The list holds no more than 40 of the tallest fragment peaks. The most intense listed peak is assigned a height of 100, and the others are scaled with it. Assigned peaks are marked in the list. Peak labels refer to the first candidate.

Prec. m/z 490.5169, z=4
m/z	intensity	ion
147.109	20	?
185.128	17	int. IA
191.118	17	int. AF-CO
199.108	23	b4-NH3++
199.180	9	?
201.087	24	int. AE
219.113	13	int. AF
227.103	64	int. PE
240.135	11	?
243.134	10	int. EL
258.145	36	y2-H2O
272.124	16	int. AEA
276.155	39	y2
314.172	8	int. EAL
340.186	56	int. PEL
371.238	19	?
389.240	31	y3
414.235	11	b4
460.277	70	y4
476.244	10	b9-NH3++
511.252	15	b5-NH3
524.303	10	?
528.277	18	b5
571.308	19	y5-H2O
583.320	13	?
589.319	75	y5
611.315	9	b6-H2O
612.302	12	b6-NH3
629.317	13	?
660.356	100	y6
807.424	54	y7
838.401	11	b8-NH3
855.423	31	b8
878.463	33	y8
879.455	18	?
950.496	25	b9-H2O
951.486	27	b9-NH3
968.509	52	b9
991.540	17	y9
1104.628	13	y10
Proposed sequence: GKLDNTPELIAFAEALEK - firm, 99%
Formula: C88H143N21O29 | Mass error: +1.2 ppm | Explained intensity: 89% | Backbone bonds with an ion: 11 of 17 | From protein: Isocitrate dehydrogenase [NADP] (SMACR_06282, A0A8S8ZWI8) | Location: 395-412 | Neutral mass: 1958.038 Da | Order not fixed by the main ion series: G1-D4, T6-E8, E17-K18

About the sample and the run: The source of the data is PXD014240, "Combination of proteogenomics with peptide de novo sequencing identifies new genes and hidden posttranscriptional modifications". The sample was sourced from Sordaria macrospora. Recorded for this sample: strain: R19027 (wild type); genotype: wild type; genome: PRJNA391581; material: mycelium; time: 7 days; medium: BMM liquid medium; method: trypsin digestion, pH 8. enzyme=trypsin.